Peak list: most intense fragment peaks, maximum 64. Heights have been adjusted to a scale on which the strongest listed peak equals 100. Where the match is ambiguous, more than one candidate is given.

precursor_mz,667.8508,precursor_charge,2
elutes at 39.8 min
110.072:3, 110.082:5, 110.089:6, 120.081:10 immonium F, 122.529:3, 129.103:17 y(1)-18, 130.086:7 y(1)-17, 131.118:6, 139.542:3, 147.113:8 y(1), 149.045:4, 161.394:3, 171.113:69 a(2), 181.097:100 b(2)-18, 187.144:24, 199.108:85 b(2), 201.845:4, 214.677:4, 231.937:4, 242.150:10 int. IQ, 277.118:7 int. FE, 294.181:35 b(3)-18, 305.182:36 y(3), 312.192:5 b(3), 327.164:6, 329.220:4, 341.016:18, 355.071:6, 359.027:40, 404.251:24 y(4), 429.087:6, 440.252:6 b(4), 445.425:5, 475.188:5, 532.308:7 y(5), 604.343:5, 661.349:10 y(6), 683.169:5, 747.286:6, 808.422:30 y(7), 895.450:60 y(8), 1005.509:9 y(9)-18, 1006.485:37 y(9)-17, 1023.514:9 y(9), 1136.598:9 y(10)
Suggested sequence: PTIQSFEQVGTK (99%)
Modified residues: none
Formula: C59H95N15O20
Precursor mass error: -0.5 ppm
Bond coverage: 9 of 11
From protein: Tissue factor (F3, P13726)
Location: 143-154
Observed mass: 1333.687 Da
Stretches of unproven order: P1-T2, G10-T11

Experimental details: The sample analysed here came from Homo sapiens. Fragmentation mode: HCD.